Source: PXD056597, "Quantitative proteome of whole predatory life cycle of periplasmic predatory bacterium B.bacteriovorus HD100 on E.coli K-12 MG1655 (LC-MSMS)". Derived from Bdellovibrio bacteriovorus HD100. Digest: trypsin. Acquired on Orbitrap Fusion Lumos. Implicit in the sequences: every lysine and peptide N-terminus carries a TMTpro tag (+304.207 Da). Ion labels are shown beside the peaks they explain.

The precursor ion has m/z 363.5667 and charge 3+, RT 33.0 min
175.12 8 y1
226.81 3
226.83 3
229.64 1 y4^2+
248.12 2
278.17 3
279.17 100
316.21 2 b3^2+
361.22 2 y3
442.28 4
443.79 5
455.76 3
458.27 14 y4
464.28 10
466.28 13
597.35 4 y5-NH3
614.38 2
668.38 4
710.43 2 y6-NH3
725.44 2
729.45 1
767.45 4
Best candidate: GIRPSVR, probability 98%
Theoretical neutral mass: 1087.6787 Da | Precursor mass error: -0.4 ppm | Explained intensity: 17% | Backbone bonds with an ion: 3 of 6 | Source protein: Large ribosomal subunit protein uL2 (rplB, Q6MJ17)